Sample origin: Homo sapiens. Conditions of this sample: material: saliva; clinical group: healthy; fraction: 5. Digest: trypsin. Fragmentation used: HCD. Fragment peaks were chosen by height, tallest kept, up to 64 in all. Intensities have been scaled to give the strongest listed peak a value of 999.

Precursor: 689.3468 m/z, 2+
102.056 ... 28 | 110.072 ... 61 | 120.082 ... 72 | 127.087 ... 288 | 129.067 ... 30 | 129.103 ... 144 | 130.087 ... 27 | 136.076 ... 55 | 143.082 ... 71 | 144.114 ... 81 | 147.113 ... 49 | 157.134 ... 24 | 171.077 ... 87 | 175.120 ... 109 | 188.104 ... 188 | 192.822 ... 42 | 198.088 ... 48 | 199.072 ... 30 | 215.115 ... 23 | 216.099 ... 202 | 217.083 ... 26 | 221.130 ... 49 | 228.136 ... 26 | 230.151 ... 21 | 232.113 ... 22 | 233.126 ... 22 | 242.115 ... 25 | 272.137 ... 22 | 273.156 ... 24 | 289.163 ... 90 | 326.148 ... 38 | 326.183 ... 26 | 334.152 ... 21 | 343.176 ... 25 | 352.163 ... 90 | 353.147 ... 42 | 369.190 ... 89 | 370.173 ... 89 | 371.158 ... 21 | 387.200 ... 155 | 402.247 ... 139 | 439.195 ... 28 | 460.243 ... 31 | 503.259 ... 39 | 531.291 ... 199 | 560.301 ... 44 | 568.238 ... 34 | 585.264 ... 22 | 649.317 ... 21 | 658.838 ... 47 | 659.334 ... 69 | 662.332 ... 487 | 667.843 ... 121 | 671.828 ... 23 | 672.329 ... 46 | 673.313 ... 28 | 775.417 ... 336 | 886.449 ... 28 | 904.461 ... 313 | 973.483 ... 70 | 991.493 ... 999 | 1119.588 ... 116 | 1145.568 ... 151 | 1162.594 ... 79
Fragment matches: 102.06 = imm. E, 175.12 = y1+, 188.10 = a2+, 198.09 = b2-H2O+, 199.07 = b2-NH3+, 216.10 = b2+, 217.08 = internal SE, 228.14 = internal LN, 272.14 = y2-NH3+, 273.16 = internal TK[+43.0058], 289.16 = y2+, 369.19 = b3-H2O+, 370.17 = b3-NH3+, 387.20 = b3+, 402.25 = y3+, 531.29 = y4+, 585.26 = b5-H2O+, 662.33 = y5+, 775.42 = y6+, 886.45 = y7-H2O+, 904.46 = y7+, 973.48 = y8-H2O+, 991.49 = y8+, 1145.57 = y9-NH3+, 1162.59 = y9+
Match: NTK[+43.0058]SEIMELNR
How sure: probable
Not ruled out: [+43.0058]-NTKSEIMELNR (outside chance)
Too few site-determining ions to place the modification firmly.
PTMs: carbamylation on K3
Chemical formula: C55H96N18O21S
Theoretical neutral mass: 1376.6718 Da
Precursor mass error: +5.2 ppm
Explained intensity: 65%
Backbone bonds with an ion: 9 of 10
Species: Homo sapiens
Precursor neutral mass: 1376.679 Da
Order not shown by the fragments: N1-T2